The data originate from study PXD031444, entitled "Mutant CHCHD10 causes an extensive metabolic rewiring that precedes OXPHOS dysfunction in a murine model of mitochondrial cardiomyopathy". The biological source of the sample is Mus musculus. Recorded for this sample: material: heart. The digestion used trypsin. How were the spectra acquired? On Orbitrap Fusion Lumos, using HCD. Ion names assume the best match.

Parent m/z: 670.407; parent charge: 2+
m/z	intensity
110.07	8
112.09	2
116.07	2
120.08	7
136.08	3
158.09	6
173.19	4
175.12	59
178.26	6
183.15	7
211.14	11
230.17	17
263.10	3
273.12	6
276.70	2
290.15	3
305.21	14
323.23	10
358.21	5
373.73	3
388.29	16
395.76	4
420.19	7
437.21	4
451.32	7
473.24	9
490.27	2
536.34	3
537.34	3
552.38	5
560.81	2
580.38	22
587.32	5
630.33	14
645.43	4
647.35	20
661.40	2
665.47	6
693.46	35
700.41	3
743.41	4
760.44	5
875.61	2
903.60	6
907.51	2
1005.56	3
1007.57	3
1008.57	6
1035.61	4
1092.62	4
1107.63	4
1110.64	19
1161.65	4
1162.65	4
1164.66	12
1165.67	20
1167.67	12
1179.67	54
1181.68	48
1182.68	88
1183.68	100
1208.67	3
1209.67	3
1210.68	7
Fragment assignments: 112.09 (R-NH3 immonium); 120.08 (F immonium); 158.09 (y1-NH3); 175.12 (y1); 273.12 (y2-NH3); 290.15 (y2); 305.21 (intact tag); 358.21 (int FLP); 395.76 (b4^2+); 420.19 (y3-NH3); 437.21 (y3); 473.24 (int PLFD); 552.38 (a2); 580.38 (b2); 630.33 (y5-NH3); 647.35 (y5); 661.40 (parent-H2O^2+); 665.47 (a3); 693.46 (b3); 743.41 (y6-NH3); 760.44 (y6); 875.61 (a5); 903.60 (b5); 907.51 (y7)
Hits:
1. K(tmtpro)FLPLFDR	likely, 70%
2. (tmtpro)-KFLPLFDR	unlikely, 25%
The site of the modification is ambiguous.
Taxon: Mus musculus
Observed mass: 1338.799 Da